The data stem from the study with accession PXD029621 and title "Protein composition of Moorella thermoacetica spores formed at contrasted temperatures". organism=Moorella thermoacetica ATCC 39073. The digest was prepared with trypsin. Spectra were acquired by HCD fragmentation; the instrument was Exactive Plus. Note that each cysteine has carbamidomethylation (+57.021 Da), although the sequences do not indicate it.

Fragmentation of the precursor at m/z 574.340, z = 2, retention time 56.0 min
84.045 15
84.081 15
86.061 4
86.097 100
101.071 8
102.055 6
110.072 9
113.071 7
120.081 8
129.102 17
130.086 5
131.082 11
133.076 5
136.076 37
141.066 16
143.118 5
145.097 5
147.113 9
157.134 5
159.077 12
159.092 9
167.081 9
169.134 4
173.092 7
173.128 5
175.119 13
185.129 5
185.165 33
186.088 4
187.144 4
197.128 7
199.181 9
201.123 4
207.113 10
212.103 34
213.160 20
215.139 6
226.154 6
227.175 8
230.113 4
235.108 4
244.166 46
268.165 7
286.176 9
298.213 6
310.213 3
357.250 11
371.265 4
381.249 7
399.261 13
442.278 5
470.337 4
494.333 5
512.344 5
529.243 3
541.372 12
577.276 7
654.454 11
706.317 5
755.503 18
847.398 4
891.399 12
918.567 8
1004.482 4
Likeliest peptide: GTAYTIALLPK 99%
Molecular formula: C54H90N12O15
Theoretical neutral mass: 1146.6649 Da
Bond coverage: 9 of 10
Source protein: Nitrogen regulatory protein P-II (Moth_0193, Q2RM11)
Ions assigned: 86.097 (imm L/I) | 244.166 (y2) | 136.076 (imm Y) | 212.103 (b3-18) | 755.503 (y7) | 129.102 (y1-18) | 141.066 (b2-18) | 84.081 (imm K-17) | 399.261 (int(TIAL)) | 541.372 (y5) | 159.077 (b2) | 654.454 (y6) | 131.082 (a2) | 357.250 (y3) | 207.113 (int(AY-28)) | 147.113 (y1) | 286.176 (int(TIA)) | 199.181 (int(LL-28)) | 918.567 (y8) | 227.175 (int(LL)) | 268.165 (int(TIA-18)) | 197.128 (int(TI-18)) | 173.092 (int(TA)) | 226.154 (y2-18) | 298.213 (int(IAL)) | 215.139 (int(TI)) | 145.097 (int(TA-28)) | 185.129 (int(IA)) | 130.086 (y1-17) | 157.134 (int(IA-28)) | 470.337 (y4) | 187.144 (int(TI-28)) | 230.113 (b3) | 235.108 (int(AY))